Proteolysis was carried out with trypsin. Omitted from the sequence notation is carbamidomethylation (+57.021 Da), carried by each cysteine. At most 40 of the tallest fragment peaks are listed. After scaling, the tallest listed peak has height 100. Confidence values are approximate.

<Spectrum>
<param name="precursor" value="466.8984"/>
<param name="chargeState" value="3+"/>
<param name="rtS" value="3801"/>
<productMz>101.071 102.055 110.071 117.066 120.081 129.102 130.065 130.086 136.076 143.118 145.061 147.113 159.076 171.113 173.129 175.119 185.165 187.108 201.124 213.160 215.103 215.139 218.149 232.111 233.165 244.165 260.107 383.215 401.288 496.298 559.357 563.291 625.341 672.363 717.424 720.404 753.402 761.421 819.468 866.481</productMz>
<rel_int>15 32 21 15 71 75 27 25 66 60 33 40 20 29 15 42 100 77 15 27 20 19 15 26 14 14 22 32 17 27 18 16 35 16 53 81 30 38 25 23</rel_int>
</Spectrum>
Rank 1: SGECVLQELAHR - 0.99
Formula: C57H95N19O20S; Precursor error: +0.9 ppm; Intensity explained: 24%; Neutral mass: 1397.673 Da
Matched peaks: immonium Q (101.071), immonium E (102.055), immonium H (110.071), a2 (117.066), b2 (145.061), y1 (175.119), y3 (383.215), y4 (496.298), y9++ (563.291), y5 (625.341), y6 (753.402), y7 (866.481)